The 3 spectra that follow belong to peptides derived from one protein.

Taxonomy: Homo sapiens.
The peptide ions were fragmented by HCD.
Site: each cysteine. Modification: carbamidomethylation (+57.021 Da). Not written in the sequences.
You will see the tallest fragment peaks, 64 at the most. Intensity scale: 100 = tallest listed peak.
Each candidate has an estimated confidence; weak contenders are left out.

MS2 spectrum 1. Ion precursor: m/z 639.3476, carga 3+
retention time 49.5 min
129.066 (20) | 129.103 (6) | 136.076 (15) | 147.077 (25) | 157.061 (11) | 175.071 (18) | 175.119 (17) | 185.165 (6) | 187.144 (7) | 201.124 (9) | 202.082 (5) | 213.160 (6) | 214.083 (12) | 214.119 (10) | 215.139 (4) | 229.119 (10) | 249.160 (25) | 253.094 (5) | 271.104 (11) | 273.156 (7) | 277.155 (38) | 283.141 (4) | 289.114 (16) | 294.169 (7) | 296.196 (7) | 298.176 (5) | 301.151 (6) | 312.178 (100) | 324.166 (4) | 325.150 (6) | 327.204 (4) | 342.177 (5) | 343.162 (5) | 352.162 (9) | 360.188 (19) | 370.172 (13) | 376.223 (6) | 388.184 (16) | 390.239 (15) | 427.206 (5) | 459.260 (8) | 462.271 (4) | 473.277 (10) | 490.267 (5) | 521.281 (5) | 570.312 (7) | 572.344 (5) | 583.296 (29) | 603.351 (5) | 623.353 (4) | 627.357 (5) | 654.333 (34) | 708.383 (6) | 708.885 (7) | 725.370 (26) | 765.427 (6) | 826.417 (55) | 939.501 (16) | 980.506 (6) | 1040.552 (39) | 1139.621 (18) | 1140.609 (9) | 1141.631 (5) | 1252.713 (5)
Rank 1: SSGGVIYLVTITAAGVDHR (prob. 0.99)
Fragment ions: y1 at 175.119; y2 at 312.178; y3 at 427.206; y5 at 583.296; y6 at 654.333; y7 at 725.370; y8 at 826.417; y9 at 939.501; y10 at 1040.552; y11 at 1139.621; y11²⁺ at 570.312; y12 at 1252.713; y13²⁺ at 708.383; b2 at 175.071; b4 at 289.114; b5 at 388.184; y2-H2O at 294.169; b2-H2O at 157.061; b3-H2O at 214.083; b4-H2O at 271.104; b5-H2O at 370.172; a2 at 147.077; a5 at 360.188; internal AG at 129.066; internal VI-CO at 185.165; internal TI-CO at 187.144; internal VT at 201.124; internal SGG at 202.082; internal VI at 213.160; internal GGV at 214.119; internal TI at 215.139; internal IY-CO at 249.160; internal DH at 253.094; internal IY at 277.155; internal SGGV at 301.151; internal GGVI at 327.204; internal AGVD at 343.162; internal VDH at 352.162; internal VIY at 376.223; internal IYL at 390.239; Y immonium at 136.076; y13²⁺ 13C at 708.885

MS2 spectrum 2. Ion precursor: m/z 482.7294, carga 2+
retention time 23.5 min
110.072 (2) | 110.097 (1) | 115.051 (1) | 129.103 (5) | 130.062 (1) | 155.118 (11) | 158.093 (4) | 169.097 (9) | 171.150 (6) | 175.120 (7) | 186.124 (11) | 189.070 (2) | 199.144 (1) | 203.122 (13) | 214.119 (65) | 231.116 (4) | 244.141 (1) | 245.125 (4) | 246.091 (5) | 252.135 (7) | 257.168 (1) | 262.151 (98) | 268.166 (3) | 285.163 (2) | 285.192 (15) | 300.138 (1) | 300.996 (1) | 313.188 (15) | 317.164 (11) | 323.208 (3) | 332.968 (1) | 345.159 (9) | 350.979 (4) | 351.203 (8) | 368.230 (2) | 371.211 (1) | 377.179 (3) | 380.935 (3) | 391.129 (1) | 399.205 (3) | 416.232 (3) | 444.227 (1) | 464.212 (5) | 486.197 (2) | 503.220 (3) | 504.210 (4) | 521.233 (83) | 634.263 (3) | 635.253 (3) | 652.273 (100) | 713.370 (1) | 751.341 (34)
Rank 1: GGVVMGSDSR (prob. 0.99)
Fragment ions: y1 at 175.120; y2 at 262.151; y3 at 377.179; y4 at 464.212; y5 at 521.233; y6 at 652.273; y7 at 751.341; b2 at 115.051; b3 at 214.119; b4 at 313.188; b5 at 444.227; y1-NH3 at 158.093; y2-H2O at 244.141; y2-NH3 at 245.125; y5-H2O at 503.220; y5-NH3 at 504.210; y6-H2O at 634.263; y6-NH3 at 635.253; a3 at 186.124; a4 at 285.192; a5 at 416.232; internal VV-CO at 171.150; internal MG at 189.070; internal VV at 199.144; internal VM-CO at 203.122; internal VM at 231.116; internal MGSD at 391.129

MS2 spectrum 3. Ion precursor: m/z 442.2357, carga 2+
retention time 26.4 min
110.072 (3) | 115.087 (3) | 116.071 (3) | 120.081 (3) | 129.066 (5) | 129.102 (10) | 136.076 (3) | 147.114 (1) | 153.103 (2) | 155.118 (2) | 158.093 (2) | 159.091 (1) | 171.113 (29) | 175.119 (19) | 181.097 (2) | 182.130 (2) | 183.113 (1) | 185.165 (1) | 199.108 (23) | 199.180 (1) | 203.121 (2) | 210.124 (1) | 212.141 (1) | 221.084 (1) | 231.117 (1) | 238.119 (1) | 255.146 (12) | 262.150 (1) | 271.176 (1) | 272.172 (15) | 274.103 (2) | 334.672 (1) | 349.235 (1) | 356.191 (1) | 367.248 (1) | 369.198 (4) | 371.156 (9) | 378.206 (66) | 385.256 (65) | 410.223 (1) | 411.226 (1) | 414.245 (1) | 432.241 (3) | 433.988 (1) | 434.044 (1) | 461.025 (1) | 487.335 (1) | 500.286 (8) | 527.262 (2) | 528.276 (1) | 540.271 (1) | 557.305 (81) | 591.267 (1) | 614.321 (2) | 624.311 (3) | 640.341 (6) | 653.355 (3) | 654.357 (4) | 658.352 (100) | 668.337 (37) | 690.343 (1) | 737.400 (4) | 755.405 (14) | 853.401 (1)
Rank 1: GAPTGDLPR (prob. 0.99)
Fragment ions: y1 at 175.119; y2 at 272.172; y3 at 385.256; y4 at 500.286; y5 at 557.305; y6 at 658.352; y7 at 755.405; y7²⁺ at 378.206; b2 at 129.066; y1-NH3 at 158.093; y2-NH3 at 255.146; y3-H2O at 367.248; y6-H2O at 640.341; y7-H2O at 737.400; y7-H2O²⁺ at 369.198; internal PT-CO at 171.113; internal PT-H2O at 181.097; internal PT at 199.108; internal TGD at 274.103; internal PTGD at 371.156

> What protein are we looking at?
Proteasome subunit beta type-9 (PSMB9, P28065).

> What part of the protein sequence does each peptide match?
GAPTGDLPR (5-13), GGVVMGSDSR (30-39), SSGGVIYLVTITAAGVDHR (188-206).

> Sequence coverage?
Covered: 38 of 219 residues = 17%.